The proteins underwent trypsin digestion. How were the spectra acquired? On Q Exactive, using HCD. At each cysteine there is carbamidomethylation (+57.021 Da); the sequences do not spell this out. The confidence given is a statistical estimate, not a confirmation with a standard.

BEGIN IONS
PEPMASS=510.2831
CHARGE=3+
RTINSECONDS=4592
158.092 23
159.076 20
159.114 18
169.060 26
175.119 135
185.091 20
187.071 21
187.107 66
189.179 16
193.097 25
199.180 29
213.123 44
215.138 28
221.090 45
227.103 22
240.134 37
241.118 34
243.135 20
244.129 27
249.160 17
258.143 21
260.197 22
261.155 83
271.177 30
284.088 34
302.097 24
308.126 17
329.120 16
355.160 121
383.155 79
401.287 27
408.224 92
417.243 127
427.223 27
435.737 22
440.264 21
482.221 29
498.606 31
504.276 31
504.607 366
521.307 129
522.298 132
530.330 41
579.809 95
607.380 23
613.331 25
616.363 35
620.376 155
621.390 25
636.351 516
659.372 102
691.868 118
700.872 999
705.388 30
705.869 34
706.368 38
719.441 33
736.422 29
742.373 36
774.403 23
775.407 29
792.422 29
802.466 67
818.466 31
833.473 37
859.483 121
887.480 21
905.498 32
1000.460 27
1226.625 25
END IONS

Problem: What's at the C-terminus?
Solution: The residue is arginine (R).

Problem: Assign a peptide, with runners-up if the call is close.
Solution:
- KEIDRIDEEILR | 0.99

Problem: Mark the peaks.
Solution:
  158.092 y1-NH3
  175.119 y1
  215.138 int. EI-CO
  240.134 b2-H2O
  241.118 b2-NH3
  243.135 int. EI
  258.143 b2
  271.177 y2-NH3
  401.287 y3
  427.223 b7-NH3^2+
  435.737 b7^2+
  504.276 precursor-H2O^3+
  504.607 precursor-NH3^3+
  522.298 y8^2+
  530.330 y4
  579.809 y9^2+
  636.351 y10^2+
  659.372 y5
  691.868 y11-H2O^2+
  700.872 y11^2+
  774.403 y6
  887.480 y7

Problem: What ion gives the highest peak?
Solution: The ion y11^2+ accounts for m/z 700.872: the last 11 residues (EIDRIDEEILR), charge 2+.